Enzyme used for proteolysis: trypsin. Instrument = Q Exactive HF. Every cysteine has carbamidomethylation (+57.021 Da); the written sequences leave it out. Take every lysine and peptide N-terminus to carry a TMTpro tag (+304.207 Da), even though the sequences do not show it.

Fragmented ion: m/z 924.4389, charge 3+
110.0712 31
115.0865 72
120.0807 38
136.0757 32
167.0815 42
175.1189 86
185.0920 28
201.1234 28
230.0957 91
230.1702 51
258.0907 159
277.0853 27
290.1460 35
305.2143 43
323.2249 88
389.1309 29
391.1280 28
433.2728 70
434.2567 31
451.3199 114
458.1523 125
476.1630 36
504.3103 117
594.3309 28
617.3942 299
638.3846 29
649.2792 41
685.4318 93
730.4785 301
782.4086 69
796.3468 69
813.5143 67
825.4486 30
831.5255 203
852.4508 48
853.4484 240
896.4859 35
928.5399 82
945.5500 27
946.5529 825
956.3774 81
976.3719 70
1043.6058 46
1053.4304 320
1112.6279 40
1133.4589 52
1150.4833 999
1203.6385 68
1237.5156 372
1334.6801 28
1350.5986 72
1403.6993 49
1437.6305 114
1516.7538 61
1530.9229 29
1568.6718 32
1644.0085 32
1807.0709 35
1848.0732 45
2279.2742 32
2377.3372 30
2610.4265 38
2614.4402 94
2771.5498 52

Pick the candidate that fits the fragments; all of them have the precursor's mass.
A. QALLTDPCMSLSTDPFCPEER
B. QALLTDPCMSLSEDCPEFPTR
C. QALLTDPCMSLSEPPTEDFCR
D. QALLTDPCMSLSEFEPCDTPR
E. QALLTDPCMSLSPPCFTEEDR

E.

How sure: 99%
Peak identities:
- 120.0807: Imm-F
- 167.0815: int SP-H2O
- 175.1189: y1
- 185.0920: int SP
- 201.1234: int SL
- 230.0957: int PC-CO
- 258.0907: int PC
- 290.1460: y2
- 305.2143: intact tag
- 389.1309: int PCM
- 433.2728: b1
- 476.1630: int PCMS
- 504.3103: b2
- 617.3942: b3
- 649.2792: y5
- 730.4785: b4
- 796.3468: y6
- 813.5143: b5-H2O
- 831.5255: b5
- 928.5399: b6-H2O
- 946.5529: b6
- 956.3774: y7
- 1043.6058: b7
- 1053.4304: y8
- 1133.4589: y9-NH3
- 1150.4833: y9
- 1203.6385: b8
- 1237.5156: y10
- 1334.6801: b9
- 1350.5986: y11
- 1403.6993: b10-H2O
- 1437.6305: y12
- 1568.6718: y13